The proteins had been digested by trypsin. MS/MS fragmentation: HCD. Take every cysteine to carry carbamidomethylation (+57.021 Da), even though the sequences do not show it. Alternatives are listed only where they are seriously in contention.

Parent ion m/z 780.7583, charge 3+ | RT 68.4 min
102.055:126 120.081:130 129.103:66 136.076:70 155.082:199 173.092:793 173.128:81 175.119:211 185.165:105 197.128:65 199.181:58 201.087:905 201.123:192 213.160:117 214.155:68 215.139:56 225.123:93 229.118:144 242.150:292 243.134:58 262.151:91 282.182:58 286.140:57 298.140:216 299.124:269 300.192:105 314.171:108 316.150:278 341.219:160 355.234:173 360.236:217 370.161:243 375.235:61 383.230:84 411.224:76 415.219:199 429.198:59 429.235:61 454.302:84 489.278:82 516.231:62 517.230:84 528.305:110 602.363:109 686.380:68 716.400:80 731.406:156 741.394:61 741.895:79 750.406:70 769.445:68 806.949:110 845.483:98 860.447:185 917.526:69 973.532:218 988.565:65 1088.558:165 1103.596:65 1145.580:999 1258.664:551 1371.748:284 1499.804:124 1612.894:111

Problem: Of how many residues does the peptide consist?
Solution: Residues: 21.

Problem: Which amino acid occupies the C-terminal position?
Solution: Arginine (R)

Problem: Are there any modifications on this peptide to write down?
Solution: No modifications to list.

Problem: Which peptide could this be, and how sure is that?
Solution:
  AELDSLVLQLLGDLEELEGKR (99%)

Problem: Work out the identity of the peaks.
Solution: 102.055: Imm-E, 173.092: a2, 173.128: internal-SL-CO, 175.119: y1, 185.165: internal-LV-CO, 201.087: b2, 201.123: internal-SL, 213.160: internal-LV, 214.155: internal-LQ-CO, 215.139: internal-EL-CO, 225.123: internal-EL-H2O, 229.118: internal-LD, 242.150: internal-LQ, 243.134: internal-EL, 282.182: internal-SLV-H2O, 286.140: internal-LGD, 298.140: internal-LDS-H2O, 300.192: internal-SLV, 314.171: b3, 316.150: internal-LDS, 341.219: internal-VLQ, 355.234: internal-LQL, 360.236: y3, 415.219: internal-DSLV, 429.198: b4, 429.235: internal-LDSL, 454.302: internal-LVLQ, 489.278: y4, 516.231: b5, 602.363: y5, 686.380: y12 2+, 731.406: y6, 741.895: y13-NH3 2+, 750.406: y13 2+, 806.949: y14 2+, 860.447: y7, 973.532: y8, 1088.558: y9, 1145.580: y10, 1258.664: y11, 1371.748: y12, 1499.804: y13, 1612.894: y14

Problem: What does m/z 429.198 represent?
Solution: m/z 429.198 corresponds to b4, i.e. the first 4 residues (AELD), charge 1+.

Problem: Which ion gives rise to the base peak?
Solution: m/z 1145.580 is due to y10, that is, the last 10 residues (GDLEELEGKR), charge 1+.